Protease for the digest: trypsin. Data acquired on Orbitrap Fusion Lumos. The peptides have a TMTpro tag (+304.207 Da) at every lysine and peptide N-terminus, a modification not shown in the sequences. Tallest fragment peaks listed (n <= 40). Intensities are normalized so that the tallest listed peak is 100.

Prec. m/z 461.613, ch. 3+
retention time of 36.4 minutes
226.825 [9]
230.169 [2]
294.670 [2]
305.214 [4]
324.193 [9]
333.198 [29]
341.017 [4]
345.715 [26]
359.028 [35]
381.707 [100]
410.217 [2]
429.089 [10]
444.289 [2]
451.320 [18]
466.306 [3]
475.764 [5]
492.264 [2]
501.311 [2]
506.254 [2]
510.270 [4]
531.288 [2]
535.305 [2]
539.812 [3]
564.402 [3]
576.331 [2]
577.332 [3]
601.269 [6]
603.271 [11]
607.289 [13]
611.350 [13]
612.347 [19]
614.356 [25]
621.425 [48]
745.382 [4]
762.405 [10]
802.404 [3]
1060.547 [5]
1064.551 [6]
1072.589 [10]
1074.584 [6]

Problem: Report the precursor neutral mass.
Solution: With 1.00728 as the proton mass, (m/z − 1.00728) × 3 = 1381.817 Da.

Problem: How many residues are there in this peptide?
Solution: Peptide length = 7 residues.

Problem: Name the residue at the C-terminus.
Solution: K = lysine.

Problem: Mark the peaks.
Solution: 305.21 tag ion, 324.19 b3^2, 381.71 b4^2, 410.22 b5^2, 451.32 y1, 501.31 b2-17, 564.40 y2, 621.43 y3, 745.38 b4-17, 762.41 b4, 802.40 b5-17

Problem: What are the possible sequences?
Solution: RGEN[Deamidated]GLK
Reliability: 98%

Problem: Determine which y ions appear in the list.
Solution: y1, y2 and y3.